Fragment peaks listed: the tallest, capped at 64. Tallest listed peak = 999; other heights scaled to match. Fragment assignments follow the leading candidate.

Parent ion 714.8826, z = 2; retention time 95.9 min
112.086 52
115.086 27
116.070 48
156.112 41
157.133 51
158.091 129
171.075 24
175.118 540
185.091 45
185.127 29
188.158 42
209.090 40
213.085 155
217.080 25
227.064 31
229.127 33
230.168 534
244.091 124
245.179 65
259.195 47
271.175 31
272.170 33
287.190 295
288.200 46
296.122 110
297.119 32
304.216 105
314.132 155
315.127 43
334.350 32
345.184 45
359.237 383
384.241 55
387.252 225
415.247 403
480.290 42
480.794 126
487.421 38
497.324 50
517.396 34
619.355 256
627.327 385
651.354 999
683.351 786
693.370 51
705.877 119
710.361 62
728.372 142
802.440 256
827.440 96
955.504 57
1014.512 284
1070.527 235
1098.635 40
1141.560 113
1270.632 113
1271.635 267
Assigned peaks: imm. R-NH3 (112.086), internal AL-CO (157.133), y1-NH3 (158.091), y1 (175.118), internal PD-CO (185.091), internal AL (185.127), internal PD (213.085), internal DT (217.080), tag ion (230.168), internal QD (244.091), a1 (259.195), y2-NH3 (271.175), b1 (287.190), y2 (288.200), internal PDT-H2O (296.122), internal PDT (314.132), internal QDA (315.127), y3 (359.237), a2 (387.252), b2 (415.247), b4 (627.327), precursor-H2O++ (705.877), b5-H2O (710.361), b5 (728.372), y7 (802.440), b6 (827.440), b7 (955.504), y9 (1014.512), b8 (1070.527), b9 (1141.560)
Sequences that fit:
  [TMT6plex]-GQPDTVQDALR, probability 0.99
Formula: C57[13C]4H102N17[15N]O21; Monoisotopic mass: 1427.7571 Da; Precursor error: -4.5 ppm; Intensity explained: 60%; Observed mass: 1427.751 Da; Order taken from the database: P3-D4

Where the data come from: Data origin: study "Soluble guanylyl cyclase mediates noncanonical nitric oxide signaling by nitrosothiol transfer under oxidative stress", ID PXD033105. Species in the dataset: Mus musculus and Rattus norvegicus. The sample was digested using trypsin. Instrument = Q Exactive HF.